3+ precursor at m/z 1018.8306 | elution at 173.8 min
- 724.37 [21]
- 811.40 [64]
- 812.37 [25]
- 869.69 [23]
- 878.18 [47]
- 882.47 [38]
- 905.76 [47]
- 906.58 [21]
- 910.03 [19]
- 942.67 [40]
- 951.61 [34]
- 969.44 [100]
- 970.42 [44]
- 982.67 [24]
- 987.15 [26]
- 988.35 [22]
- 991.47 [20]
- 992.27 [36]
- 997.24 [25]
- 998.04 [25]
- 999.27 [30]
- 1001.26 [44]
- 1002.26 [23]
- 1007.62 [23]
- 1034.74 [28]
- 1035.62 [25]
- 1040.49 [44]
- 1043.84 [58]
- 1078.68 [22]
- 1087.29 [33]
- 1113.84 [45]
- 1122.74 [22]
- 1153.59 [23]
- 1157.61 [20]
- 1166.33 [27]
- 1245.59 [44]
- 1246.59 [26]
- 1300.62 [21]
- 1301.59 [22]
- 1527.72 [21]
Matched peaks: [(724.37, "y_6"), (811.40, "y_7"), (812.37, "y_7 13C"), (878.18, "b_15(2+)"), (882.47, "y_8"), (905.76, "y_17(2+)"), (942.67, "b_16-H2O(2+)"), (951.61, "b_16(2+)"), (969.44, "y_9"), (970.42, "y_9 13C"), (1034.74, "b_18-H2O(2+)"), (1040.49, "y_10"), (1043.84, "b_18(2+)"), (1087.29, "b_19(2+)"), (1122.74, "b_20(2+)"), (1153.59, "y_11"), (1166.33, "b_21(2+)"), (1245.59, "b_10"), (1246.59, "b_10 13C"), (1300.62, "y_12"), (1301.59, "y_12 13C"), (1527.72, "y_14 or b_13")]
Peptide call: [TMT6plex]-W[Trp->Kynurenin]SPTGPGTNNPNANLM[Oxidation]LASASFDSTVR, 0.35 or none of these, 0.65

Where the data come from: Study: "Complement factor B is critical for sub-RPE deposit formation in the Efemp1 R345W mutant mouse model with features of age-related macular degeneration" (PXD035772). Sample source (organism): Mus musculus. The protease used was trypsin. Fragment spectra were generated by CID and measured on Orbitrap Fusion Lumos. Fragment m/z values are accurate only to about 0.5.